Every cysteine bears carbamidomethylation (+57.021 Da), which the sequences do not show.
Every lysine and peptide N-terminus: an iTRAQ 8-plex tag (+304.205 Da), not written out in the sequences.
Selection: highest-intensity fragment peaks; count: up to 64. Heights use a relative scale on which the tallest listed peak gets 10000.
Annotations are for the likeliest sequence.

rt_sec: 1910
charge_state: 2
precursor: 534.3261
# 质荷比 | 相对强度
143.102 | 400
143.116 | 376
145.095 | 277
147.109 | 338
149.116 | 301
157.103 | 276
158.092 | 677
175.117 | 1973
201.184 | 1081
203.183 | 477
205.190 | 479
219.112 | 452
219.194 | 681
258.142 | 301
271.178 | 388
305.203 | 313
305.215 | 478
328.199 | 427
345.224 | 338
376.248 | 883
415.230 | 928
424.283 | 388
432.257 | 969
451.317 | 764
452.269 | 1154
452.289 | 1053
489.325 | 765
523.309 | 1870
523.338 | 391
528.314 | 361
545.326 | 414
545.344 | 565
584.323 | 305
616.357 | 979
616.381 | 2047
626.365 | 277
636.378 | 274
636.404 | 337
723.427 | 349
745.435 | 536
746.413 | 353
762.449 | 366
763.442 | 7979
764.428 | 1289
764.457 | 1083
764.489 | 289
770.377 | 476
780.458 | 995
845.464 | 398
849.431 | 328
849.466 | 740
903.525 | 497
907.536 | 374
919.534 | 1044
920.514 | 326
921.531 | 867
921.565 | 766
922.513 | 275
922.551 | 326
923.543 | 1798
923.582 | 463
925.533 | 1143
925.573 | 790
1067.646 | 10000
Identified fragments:
175.117: y1
345.224: y3
432.257: y4
545.344: y5
616.381: y6
452.289: b1
523.309: b2
636.404: b3
723.427: b4
780.458: b5
158.092: y1-NH3
271.178: y2-NH3
328.199: y3-NH3
415.230: y4-NH3
528.314: y5-NH3
762.449: b5-H2O
424.283: a1
1067.646: parent
305.215: whole tag
Putative IDs:
#1 FAISGIR (confident)
PTMs: only the fixed ones
Calculated mass: 1066.6442 Da
Precursor mass error: -6.1 ppm
Share of listed intensity explained: 42%
Bond coverage: 6 of 6
Measured neutral mass: 1066.638 Da

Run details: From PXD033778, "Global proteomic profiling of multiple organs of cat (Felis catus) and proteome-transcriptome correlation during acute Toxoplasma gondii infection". Taxon: Felis catus. Experimental condition: time: 7 days post-infection. The protein sample was treated with trypsin for digestion. MS/MS acquired on TripleTOF 5600.